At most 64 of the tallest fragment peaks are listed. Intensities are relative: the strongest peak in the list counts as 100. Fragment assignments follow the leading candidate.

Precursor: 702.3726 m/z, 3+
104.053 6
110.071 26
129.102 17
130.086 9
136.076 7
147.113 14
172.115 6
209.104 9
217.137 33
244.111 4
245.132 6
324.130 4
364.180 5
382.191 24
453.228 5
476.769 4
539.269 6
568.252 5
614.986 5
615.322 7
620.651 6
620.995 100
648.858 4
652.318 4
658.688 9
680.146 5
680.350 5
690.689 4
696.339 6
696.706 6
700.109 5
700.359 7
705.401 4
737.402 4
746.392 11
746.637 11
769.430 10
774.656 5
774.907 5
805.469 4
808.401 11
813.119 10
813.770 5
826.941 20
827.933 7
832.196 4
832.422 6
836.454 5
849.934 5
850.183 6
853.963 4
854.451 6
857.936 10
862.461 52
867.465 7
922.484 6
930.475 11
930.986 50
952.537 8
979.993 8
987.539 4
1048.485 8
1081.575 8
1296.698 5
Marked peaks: 147.113 -> y(1) +K; 805.469 -> y(7); 952.537 -> y(8) +F; 476.769 -> y(8)(2+); 1081.575 -> y(9) +E; 1296.698 -> y(11) +SK; 648.858 -> y(11)(2+); 705.401 -> y(12)(2+) +L; 769.430 -> y(13)(2+) +Q; 826.941 -> y(14)(2+) +D; 862.461 -> y(15)(2+) +A; 930.986 -> y(16)(2+) +H; 620.995 -> y(16)(3+); 987.539 -> y(17)(2+) +I; 658.688 -> y(17)(3+); 245.132 -> b(2) +MI; 382.191 -> b(3) +H; 453.228 -> b(4) +A; 568.252 -> b(5) +D; 930.475 -> b(16)(2+); 979.993 -> b(17)(2+) +V; 129.102 -> y(1)-18; 130.086 -> y(1)-17; 922.484 -> y(16)-17(2+); 364.180 -> b(3)-18; 217.137 -> a(2); 696.706 -> parent-17(3+); 209.104 -> internal HA; 324.130 -> internal HAD; 104.053 -> immonium M; 110.071 -> immonium H
Suggested sequence: MIHADQLSKEFGRFQAVK, near certain, 99%
Modified residues: none; Molecular formula: C94H149N27O26S; Mass error: +3.4 ppm; Protein's organism: Akkermansia muciniphila; Neutral mass: 2104.096 Da

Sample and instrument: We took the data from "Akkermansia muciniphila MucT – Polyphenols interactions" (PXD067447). The specimen is from Akkermansia muciniphila ATCC BAA-835. Sample conditions: strain: MucT (ATCC BAA-835); material: cells; medium: basal medium; treatment: vehicle control; time: 21 h. Peptides were generated by digestion with trypsin. The instrument in this experiment was Orbitrap Exploris 480; ions were fragmented by HCD.